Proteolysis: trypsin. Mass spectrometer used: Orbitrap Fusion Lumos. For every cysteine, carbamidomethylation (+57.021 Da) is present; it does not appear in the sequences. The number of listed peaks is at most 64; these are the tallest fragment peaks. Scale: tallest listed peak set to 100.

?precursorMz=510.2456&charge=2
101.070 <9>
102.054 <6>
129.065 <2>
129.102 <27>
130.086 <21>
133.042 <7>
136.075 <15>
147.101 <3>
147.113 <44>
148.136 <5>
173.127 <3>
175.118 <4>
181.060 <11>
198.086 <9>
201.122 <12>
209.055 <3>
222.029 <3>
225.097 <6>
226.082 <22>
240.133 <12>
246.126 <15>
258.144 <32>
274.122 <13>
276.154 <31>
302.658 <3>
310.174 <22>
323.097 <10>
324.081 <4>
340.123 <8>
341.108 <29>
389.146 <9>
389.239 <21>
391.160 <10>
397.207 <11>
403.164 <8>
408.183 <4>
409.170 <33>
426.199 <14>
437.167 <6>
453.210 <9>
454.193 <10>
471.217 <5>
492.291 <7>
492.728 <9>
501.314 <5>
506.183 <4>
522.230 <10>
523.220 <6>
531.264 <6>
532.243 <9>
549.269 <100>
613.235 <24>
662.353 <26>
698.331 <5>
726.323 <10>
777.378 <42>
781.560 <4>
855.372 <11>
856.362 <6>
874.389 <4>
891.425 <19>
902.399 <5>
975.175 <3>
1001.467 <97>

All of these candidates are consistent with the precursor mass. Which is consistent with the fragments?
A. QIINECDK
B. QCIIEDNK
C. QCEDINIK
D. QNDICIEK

D (QNDICIEK).

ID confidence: 99%
Fragment assignments: 101.07 is a1, 102.05 is imm(E), 129.10 is y1-H2O, 130.09 is y1-NH3, 133.04 is imm(C(cam)), 147.11 is y1, 225.10 is b2-H2O, 226.08 is b2-NH3, 246.13 is internal-IC-CO, 258.14 is y2-H2O, 274.12 is internal-IC, 276.15 is y2, 340.12 is b3-H2O, 341.11 is b3-NH3, 389.15 is internal-DIC, 389.24 is y3, 403.16 is internal-CIE, 453.21 is b4-H2O, 454.19 is b4-NH3, 471.22 is b4, 531.26 is y4-H2O, 532.24 is y4-NH3, 549.27 is y4, 613.24 is b5-H2O, 662.35 is y5, 726.32 is b6-H2O, 777.38 is y6, 855.37 is b7-H2O, 874.39 is y7-NH3, 891.43 is y7